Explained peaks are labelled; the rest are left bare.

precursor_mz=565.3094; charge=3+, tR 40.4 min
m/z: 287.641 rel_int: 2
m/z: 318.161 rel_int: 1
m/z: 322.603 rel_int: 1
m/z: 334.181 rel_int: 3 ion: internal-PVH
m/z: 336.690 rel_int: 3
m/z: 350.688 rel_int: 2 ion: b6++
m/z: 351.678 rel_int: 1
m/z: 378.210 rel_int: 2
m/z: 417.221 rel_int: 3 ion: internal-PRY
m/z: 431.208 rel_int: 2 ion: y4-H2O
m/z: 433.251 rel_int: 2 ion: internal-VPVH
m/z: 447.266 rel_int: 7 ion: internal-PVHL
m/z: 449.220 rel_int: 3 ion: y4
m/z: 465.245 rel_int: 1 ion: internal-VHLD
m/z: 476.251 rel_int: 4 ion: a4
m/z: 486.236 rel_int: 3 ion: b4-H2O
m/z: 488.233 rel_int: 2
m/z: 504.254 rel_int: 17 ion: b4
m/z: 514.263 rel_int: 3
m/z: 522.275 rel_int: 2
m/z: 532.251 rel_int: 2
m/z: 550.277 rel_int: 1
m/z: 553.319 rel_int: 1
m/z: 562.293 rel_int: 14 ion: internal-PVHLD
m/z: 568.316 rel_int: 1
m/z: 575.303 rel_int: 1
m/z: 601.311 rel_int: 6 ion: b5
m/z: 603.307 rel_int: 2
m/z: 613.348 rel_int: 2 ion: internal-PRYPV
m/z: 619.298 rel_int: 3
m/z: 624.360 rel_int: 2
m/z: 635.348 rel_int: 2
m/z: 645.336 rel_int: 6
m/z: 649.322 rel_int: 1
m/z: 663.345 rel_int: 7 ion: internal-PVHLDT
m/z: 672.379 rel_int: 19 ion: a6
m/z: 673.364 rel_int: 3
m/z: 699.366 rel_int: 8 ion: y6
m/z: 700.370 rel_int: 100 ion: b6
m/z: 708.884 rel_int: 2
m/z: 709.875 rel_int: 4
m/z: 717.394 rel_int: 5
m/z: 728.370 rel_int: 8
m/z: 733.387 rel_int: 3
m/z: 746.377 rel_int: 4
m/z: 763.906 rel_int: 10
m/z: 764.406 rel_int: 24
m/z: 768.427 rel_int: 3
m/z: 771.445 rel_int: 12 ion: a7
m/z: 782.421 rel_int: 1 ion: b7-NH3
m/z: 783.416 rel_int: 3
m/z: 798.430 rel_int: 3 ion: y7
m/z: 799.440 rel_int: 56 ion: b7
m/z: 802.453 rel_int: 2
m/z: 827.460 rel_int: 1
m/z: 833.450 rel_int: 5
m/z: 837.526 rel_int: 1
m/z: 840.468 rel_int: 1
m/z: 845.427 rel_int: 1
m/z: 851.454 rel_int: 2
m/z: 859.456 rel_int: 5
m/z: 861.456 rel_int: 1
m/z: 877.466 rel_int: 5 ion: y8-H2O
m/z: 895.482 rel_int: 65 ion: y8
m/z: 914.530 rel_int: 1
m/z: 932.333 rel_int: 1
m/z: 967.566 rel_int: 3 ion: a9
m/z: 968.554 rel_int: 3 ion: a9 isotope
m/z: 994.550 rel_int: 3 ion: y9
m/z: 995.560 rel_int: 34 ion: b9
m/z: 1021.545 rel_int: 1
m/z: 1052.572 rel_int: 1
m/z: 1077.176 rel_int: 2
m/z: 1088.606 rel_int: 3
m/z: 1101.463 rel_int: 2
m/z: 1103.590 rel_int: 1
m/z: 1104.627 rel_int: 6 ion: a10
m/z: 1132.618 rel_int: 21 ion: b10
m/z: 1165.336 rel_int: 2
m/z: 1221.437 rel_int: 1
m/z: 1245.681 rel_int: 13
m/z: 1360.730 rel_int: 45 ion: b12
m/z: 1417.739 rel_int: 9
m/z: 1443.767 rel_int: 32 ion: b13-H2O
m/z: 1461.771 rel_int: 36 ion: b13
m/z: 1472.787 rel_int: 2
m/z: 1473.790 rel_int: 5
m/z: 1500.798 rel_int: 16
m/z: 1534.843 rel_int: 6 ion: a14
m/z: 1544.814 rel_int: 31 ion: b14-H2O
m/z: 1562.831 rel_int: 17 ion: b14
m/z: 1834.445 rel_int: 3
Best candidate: SPRYPVVPVHLDTTI
How sure: 0.99
Mods: none; Molecular formula: C78H124N20O22; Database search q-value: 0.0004; From protein: Eosinophil cationic protein (RNASE3, P12724); Position in protein: 146-160; Protein's organism: Homo sapiens; Neutral mass: 1692.906 Da; Order not fixed by the main ion series: S1-Y4

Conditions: The sample material stems from Homo sapiens. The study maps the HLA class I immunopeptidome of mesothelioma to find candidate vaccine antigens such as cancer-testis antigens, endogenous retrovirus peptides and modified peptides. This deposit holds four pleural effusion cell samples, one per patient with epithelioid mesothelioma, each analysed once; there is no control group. Sample details: material: pleural effusion cells; clinical group: epithelioid malignant pleural mesothelioma; extract: HLA class I peptides (W6/32 immunoprecipitation). Peptides analyzed as is, no protease digest. Instrument for these spectra: Bruker Daltonics timsTOF series.